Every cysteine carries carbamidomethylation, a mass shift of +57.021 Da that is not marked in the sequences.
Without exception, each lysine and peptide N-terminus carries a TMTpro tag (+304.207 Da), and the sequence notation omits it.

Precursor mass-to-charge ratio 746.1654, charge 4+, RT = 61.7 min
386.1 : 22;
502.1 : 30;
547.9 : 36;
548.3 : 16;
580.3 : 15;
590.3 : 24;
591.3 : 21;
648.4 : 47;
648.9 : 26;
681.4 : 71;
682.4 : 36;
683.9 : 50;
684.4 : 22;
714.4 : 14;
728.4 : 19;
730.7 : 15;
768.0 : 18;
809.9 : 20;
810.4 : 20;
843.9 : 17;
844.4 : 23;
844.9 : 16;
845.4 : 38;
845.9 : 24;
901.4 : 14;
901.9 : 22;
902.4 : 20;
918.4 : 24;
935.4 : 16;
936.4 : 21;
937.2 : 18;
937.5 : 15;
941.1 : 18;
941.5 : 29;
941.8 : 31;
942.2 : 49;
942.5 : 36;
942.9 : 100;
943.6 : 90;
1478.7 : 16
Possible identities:
1. QFTPCQLLADHANSPNKK - 99%
Molecular formula: C113[13C]21H216N30[15N]6O37S | Error: -1.7 ppm | Share of listed intensity explained: 35% | Cleavages seen: 10 of 17 | Protein match: Trifunctional enzyme subunit alpha, mitochondrial (HADHA, P40939) | Position in protein: 743-760 | Stretches of unproven order: Q1-F2, P4-L7, P15-K18
Fragment matches: y4^2+ 547.9 | b2 580.3 | b7^2+ 590.3 | y6^2+ 648.4 | b3 681.4 | y7^2+ 683.9 | y15^3+ 768.0 | y9^2+ 809.9 | b12^2+ 843.9 | y10^2+ 845.4 | b13^2+ 901.4 | y11^2+ 901.9 | b14-H2O^2+ 935.4 | b10 1478.7

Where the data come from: Sampled organism(s): Homo sapiens. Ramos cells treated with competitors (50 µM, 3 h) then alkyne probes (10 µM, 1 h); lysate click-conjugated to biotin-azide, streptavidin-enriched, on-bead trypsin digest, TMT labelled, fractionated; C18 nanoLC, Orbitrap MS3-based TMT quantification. The sample: strain: Ramos; material: cells; extract: streptavidin enrichment of probe-labelled proteins (protein-directed ABPP); method: TMT multiplex, MS3, Orbitrap; multiplexed conditions: DMSO or competitors FWG-1A, FWG-1B, FWG-2A, FWG-2B (50 µM, 3 h) followed by alkyne probes FWG-3A, FWG-3B, FWG-4A, FWG-4B (10 µM, 1 h); fraction: 10. The proteins had been digested by trypsin. These are CID spectra. Low-resolution MS/MS; allow 0.5 m/z on fragment masses.